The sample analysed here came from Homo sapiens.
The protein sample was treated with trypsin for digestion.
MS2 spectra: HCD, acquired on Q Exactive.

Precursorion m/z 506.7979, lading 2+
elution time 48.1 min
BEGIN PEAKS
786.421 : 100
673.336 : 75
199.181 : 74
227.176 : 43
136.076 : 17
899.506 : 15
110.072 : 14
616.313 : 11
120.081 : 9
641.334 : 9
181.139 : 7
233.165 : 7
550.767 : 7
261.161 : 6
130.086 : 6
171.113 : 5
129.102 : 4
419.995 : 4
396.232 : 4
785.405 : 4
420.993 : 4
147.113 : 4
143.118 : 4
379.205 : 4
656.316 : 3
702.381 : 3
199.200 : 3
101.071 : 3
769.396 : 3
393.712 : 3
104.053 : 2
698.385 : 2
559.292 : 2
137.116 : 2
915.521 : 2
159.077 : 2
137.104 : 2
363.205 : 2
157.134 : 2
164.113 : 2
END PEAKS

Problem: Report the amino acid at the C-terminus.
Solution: R, that is, arginine.

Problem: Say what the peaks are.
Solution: 181.14 = y1 +R(+6) | 396.23 = y3 +QS | 559.29 = y4 +Y | 616.31 = y5 +G | 673.34 = y6 +G | 786.42 = y7 +L | 393.71 = y7 2+ | 899.51 = y8 +L | 227.18 = b2 +IL | 164.11 = y1-NH3 | 379.21 = y3-NH3 | 656.32 = y6-NH3 | 769.40 = y7-NH3 | 199.18 = a2 | 143.12 = internal LG-CO | 171.11 = internal LG | 101.07 = Imm-Q | 136.08 = Imm-Y

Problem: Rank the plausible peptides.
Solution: ILLGGYQSR(+6) (almost certain)

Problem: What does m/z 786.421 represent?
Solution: At m/z 786.421: y7, corresponding to the last 7 residues (LGGYQSR), charge 1+.